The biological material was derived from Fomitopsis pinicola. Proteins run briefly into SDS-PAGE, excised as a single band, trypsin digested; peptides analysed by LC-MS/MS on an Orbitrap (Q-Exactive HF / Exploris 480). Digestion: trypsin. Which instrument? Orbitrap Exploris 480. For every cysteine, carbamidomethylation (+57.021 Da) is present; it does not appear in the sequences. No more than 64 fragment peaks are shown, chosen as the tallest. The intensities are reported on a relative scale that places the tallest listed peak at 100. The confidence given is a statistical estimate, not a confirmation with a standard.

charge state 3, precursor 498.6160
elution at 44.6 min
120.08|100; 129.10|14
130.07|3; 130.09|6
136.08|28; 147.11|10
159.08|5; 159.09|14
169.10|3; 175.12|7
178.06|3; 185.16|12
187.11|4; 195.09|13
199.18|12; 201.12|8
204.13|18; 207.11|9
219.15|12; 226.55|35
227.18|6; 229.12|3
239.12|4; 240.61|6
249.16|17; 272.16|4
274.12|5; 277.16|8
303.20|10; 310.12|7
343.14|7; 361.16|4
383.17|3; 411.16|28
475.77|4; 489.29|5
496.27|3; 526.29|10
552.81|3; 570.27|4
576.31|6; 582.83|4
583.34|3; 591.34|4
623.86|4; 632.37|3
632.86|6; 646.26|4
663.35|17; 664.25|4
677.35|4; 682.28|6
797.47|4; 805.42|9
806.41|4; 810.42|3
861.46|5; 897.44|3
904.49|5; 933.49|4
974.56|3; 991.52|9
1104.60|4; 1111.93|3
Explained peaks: 147.11 y1, 805.42 y7, 904.49 y8, 991.52 y9, 496.27 y9++, 1104.60 y10, 552.81 y10++, 277.16 b2, 129.10 y1-H2O, 130.09 y1-NH3, 249.16 a2, 136.08 immonium Y
Peptide candidates:
1. YLILSVSQDTARK | almost certain
Elemental formula: C66H112N18O21
Theoretical neutral mass: 1492.8249 Da
Precursor mass error: +0.8 ppm
Intensity explained: 20%
Source protein: Prolyl endopeptidase (FOMPIDRAFT_1035541, S8EF69)
Location: 287-299
Observed mass: 1492.826 Da
Likely also present: GHDTPSSFSSWVGK, 3+, precursor 497.90. Ions: 195.09 b2, 204.13 y2, 303.20 y3, 310.12 b3, 489.29 y4, 576.31 y5, 663.35 y6, 682.28 b7, 810.42 y7